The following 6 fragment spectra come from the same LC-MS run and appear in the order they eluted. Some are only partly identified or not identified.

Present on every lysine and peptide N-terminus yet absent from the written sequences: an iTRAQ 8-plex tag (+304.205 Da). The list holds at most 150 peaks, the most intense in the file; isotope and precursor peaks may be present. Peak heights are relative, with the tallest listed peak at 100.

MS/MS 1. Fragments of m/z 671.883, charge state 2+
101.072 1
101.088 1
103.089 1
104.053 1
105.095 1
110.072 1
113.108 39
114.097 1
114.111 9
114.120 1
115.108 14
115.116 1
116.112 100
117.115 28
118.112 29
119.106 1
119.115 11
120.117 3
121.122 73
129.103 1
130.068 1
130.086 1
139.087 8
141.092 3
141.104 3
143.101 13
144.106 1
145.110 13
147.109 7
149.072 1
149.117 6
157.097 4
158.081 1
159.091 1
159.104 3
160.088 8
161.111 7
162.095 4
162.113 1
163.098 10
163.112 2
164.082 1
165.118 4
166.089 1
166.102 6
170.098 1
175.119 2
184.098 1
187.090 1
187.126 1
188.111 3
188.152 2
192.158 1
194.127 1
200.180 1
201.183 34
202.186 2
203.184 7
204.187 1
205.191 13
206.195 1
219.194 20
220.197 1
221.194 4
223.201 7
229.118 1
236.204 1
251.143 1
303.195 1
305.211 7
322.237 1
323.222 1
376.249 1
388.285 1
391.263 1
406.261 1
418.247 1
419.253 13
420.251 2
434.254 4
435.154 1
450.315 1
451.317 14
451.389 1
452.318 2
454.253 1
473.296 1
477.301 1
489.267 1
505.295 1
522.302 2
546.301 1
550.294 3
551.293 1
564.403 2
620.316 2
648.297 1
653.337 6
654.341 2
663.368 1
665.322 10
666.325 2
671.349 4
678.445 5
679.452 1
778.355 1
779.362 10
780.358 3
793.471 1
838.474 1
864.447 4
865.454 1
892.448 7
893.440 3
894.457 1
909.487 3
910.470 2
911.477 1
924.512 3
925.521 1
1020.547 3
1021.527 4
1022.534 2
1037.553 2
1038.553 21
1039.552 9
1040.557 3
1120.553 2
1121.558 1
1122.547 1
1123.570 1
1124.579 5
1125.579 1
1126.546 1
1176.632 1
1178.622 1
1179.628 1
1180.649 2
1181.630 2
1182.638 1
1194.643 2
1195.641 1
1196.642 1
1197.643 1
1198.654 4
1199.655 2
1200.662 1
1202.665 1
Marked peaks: none
Likeliest peptide: none found

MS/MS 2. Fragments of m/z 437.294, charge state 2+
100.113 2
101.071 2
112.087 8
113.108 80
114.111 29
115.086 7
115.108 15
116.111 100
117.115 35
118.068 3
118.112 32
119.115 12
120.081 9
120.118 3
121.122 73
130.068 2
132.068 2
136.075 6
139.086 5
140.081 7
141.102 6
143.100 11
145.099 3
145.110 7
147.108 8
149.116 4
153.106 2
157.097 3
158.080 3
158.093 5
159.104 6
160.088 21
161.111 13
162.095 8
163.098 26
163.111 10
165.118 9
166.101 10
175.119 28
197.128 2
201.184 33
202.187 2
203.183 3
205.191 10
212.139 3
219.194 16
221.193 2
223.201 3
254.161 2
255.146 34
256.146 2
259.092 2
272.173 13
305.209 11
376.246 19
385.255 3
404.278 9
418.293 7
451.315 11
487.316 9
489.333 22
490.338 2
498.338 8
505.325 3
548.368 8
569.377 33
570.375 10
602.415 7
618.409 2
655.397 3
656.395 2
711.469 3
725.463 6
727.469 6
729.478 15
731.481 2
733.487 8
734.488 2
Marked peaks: none
Likeliest peptide: none found

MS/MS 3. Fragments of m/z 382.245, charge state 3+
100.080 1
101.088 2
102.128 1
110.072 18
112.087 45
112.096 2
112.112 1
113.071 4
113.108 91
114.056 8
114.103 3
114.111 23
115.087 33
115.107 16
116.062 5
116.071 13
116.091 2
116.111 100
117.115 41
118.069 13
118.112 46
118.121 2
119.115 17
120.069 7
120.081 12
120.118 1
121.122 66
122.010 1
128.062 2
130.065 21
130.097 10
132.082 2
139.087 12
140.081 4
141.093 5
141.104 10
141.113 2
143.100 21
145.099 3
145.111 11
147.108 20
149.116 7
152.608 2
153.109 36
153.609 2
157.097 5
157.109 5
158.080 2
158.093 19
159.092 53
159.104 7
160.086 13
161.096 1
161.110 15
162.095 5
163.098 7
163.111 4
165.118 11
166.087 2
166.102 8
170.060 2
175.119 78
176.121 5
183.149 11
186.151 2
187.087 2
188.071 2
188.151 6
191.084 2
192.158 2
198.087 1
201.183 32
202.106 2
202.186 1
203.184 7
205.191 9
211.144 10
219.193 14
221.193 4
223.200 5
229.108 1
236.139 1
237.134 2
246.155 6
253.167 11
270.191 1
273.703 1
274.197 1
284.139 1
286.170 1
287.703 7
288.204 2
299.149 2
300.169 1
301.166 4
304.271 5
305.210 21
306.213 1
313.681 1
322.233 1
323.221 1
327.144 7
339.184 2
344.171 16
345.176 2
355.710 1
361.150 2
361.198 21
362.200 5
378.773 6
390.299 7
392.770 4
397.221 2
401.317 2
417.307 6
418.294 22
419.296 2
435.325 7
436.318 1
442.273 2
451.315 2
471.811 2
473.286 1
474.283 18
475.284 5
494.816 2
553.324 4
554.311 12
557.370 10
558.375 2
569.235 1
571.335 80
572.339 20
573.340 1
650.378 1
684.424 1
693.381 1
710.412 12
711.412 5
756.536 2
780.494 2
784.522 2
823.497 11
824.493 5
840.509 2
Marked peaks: none
Likeliest peptide: unassigned

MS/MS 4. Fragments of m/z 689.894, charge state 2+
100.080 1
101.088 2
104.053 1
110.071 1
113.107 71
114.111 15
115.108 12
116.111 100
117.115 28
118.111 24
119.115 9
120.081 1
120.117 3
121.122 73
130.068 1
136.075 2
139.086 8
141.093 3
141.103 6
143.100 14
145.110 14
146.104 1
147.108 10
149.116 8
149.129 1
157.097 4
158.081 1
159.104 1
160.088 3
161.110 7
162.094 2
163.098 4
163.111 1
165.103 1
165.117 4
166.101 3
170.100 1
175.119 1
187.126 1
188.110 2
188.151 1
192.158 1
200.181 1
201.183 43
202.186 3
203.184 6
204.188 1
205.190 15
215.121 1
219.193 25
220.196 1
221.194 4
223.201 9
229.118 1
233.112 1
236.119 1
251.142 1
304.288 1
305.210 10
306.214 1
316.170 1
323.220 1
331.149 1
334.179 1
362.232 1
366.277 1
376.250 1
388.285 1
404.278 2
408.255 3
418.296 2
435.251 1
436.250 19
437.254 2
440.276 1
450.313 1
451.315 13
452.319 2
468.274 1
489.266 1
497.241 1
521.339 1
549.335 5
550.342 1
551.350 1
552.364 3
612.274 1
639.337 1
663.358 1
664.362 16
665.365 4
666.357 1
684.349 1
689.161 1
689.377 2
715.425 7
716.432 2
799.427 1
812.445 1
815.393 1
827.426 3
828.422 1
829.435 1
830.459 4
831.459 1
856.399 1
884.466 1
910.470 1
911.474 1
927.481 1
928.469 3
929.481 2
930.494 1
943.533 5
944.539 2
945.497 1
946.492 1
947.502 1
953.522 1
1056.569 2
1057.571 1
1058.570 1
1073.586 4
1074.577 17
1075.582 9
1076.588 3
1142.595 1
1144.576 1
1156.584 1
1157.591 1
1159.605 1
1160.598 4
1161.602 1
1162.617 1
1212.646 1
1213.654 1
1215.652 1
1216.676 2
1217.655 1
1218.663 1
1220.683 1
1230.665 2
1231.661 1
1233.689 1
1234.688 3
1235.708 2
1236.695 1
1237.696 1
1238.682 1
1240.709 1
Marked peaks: none
Likeliest peptide: no peptide assigned

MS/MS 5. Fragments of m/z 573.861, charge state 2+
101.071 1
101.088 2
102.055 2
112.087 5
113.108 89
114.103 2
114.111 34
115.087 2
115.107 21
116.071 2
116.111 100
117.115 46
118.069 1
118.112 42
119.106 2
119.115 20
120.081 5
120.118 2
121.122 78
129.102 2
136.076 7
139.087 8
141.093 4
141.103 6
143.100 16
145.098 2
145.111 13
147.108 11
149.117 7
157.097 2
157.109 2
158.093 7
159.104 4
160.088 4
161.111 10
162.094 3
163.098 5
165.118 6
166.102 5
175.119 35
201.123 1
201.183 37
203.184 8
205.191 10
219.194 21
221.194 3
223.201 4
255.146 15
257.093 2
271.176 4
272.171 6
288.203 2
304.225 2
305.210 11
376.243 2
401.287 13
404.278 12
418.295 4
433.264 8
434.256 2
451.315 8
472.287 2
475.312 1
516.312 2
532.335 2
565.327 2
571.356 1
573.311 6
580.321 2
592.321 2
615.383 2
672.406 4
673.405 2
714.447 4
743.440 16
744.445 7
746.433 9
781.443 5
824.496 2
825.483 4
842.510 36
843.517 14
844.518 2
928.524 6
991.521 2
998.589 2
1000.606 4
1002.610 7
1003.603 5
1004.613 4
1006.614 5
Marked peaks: {"116.111": "tag reporter", "113.108": "tag reporter", "121.122": "tag reporter", "117.115": "tag reporter", "118.112": "tag reporter", "175.119": "y_1", "114.111": "tag reporter", "115.107": "tag reporter", "119.115": "tag reporter", "401.287": "y_3", "305.210": "tag ion", "746.433": "b_4", "433.264": "b_1", "158.093": "y_1-NH3", "112.087": "immonium R-NH3", "714.447": "y_6", "271.176": "y_2-NH3", "532.335": "b_2", "157.109": "y_1-H2O", "615.383": "y_5", "120.118": "tag reporter", "114.103": "tag reporter", "288.203": "y_2", "516.312": "y_4", "119.106": "tag reporter", "101.071": "immonium Q"}
Likeliest peptide: QVVDLIR, probability 90%
Monoisotopic mass: 1145.7075 Da
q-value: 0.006
Order not fixed by the main ion series: none

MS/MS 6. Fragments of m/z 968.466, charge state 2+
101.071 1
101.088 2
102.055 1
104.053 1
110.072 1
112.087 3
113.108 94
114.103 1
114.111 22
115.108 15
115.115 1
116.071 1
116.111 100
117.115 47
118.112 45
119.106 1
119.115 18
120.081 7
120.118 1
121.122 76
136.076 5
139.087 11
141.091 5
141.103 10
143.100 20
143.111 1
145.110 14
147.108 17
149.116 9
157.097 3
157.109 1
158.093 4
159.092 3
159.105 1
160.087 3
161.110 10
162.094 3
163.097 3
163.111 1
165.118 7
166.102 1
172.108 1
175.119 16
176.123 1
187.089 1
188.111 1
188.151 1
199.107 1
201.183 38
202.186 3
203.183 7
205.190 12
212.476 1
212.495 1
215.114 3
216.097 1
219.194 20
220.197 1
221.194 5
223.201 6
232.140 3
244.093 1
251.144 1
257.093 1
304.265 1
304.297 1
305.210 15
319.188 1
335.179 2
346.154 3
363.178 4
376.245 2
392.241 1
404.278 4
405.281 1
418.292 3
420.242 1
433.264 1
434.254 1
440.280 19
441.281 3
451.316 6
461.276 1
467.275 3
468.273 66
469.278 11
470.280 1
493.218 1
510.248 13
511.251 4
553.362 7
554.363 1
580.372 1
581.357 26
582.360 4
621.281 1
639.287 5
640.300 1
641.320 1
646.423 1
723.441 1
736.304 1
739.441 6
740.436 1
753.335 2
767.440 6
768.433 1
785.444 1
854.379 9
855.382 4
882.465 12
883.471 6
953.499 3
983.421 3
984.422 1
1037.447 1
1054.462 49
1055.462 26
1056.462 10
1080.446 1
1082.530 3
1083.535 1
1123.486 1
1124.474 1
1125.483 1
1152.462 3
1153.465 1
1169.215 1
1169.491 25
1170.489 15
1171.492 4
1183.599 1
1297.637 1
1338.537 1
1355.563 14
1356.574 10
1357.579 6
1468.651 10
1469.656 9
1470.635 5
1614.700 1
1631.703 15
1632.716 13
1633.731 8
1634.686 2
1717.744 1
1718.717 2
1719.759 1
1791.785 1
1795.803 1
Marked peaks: none
Likeliest peptide: unknown

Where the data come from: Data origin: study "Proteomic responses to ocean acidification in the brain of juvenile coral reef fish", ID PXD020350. Species of origin: Acanthochromis polyacanthus. Experimental condition: material: whole brain; time: juvenile, 5 weeks old; extract: protein, tryptic peptides, SCX fractionated; mixed channels: control and elevated CO2 (short-term, long-term, inter-generational) for sensitive and tolerant parental phenotypes. Digestion protease: trypsin. MS instrument: Q Exactive HF.